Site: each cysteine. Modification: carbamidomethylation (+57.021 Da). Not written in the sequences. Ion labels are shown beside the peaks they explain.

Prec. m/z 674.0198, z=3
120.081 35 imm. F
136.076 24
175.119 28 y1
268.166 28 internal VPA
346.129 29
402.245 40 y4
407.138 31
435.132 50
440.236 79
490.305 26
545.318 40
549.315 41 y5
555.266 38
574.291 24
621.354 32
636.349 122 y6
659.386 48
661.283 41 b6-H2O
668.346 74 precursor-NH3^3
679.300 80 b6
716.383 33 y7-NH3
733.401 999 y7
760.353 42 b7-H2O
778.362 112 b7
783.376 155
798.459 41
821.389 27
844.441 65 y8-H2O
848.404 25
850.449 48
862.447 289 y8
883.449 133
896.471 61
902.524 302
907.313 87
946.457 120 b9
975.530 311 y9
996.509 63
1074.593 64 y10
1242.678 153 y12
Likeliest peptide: VSEESFVPAVIEPSFGIGR, confident, 99%
Modified residues: none
Theoretical neutral mass: 2019.0313 Da
Precursor mass error: +3.1 ppm
Share of listed intensity explained: 66%
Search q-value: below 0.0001
Protein: glycine--tRNA ligase (BN1205_077460, B9QBW5)
Stretches of unproven order: V1-F6, P8-A9, G16-G18

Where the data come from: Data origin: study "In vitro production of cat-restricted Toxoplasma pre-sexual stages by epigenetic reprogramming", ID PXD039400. Species listed for the study: Homo sapiens and Toxoplasma gondii RH. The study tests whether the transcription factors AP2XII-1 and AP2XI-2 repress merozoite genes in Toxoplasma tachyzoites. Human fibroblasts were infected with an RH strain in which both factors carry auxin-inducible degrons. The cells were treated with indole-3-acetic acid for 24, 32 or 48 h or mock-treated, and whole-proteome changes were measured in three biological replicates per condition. Experimental condition: strain: RH AP2XII-1 mAID / AP2XI-2 mAID; material: infected human foreskin fibroblast cells; genotype: AP2XII-1 and AP2XI-2 conditional double knockdown (auxin-inducible degron); treatment: indole-3-acetic acid (AP2 depletion); time: 48 h; medium: DMEM with 10% fetal bovine serum. The digestion used trypsin. Instrument used: Q Exactive HF.